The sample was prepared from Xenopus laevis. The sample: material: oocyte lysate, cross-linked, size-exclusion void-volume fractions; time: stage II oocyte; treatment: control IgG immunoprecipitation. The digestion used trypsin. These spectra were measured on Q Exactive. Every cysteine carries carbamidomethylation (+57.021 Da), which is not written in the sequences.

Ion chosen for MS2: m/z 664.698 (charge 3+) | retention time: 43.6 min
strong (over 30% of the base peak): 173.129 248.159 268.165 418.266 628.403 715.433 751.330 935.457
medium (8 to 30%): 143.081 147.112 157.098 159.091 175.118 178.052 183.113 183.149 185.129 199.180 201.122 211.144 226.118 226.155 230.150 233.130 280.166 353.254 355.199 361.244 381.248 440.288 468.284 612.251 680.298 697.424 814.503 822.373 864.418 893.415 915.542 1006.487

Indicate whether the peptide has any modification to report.
Nope.

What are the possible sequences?
LDQDHAALAAATVSPLGITK
Match confidence: firm, 99%

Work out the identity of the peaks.
y7	715.433
y6	628.403
b9	935.457
b7	751.330
y2	248.159
int PLG	268.165
y4	418.266
b6	680.298
b10	1006.487
b8	864.418
y1	147.112
int SPLG	355.199
a2	201.122
int AL	185.129
int PL-CO	183.149
y8	814.503
int AA	143.081
int PLGI	381.248
y2-H2O	230.150
y9	915.542
y7-H2O	697.424
y3	361.244
int PL	211.144

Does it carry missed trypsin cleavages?
None were missed.

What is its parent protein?
Cytoplasmic polyadenylation element-binding protein 1-A (cpeb1-a, Q91572), residues 235 to 254 (other genes whose proteins hold it: 2).

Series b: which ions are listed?
b6, b7, b8, b9 and b10.